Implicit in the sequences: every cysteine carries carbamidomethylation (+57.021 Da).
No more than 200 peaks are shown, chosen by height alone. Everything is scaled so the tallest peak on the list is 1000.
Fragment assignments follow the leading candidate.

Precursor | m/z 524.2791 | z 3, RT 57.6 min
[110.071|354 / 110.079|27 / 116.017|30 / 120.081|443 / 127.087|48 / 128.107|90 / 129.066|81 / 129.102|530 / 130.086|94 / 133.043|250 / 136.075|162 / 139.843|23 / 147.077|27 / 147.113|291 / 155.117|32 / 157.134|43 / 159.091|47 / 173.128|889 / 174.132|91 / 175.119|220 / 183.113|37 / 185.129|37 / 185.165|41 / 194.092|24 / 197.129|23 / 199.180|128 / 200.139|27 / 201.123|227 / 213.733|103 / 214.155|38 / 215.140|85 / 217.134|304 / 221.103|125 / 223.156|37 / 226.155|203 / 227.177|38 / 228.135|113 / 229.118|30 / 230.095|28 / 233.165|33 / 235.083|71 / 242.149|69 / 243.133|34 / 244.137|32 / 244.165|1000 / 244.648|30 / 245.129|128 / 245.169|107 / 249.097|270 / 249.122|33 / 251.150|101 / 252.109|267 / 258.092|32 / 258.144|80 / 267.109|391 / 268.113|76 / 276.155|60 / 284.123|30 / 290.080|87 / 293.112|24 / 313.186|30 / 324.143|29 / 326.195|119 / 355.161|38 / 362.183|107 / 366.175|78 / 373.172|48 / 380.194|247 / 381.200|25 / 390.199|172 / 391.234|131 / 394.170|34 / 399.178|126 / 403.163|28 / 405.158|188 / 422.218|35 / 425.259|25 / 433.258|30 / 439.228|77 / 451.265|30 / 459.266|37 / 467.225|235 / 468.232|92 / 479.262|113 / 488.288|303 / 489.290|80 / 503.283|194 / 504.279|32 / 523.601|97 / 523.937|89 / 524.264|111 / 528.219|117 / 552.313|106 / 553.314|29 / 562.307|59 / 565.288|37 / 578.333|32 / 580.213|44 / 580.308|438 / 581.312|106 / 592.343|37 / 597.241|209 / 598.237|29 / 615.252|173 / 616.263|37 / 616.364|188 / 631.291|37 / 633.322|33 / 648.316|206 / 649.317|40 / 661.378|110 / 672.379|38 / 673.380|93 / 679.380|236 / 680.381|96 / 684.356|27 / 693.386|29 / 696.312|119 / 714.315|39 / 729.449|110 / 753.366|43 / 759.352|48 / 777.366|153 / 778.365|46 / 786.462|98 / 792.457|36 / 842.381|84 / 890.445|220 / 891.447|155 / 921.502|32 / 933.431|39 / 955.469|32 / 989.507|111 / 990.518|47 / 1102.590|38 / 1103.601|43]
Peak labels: 147.113: y1; 276.155: y2; 390.199: y3; 503.283: y4; 616.364: y5; 729.449: y6; 252.109: b2; 399.178: b3; 528.219: b4; 615.252: b5; 714.315: b6; 842.381: b7; 955.469: b8; 129.102: y1-H2O; 130.086: y1-NH3; 258.144: y2-H2O; 373.172: y3-NH3; 235.083: b2-NH3; 597.241: b5-H2O; 696.312: b6-H2O; 110.071: Imm-H; 120.081: Imm-F
Possible peptides:
  NHFESVQILLNEK | confident
Elemental formula: C70H111N19O22; Monoisotopic mass: 1569.8151 Da; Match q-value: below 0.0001; Organism: Dreissena polymorpha; Precursor neutral mass: 1569.815 Da

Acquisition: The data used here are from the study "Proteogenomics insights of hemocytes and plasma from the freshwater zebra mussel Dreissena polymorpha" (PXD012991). Sample from Dreissena polymorpha. Digestion of the proteins employed trypsin. The instrument used was Q Exactive.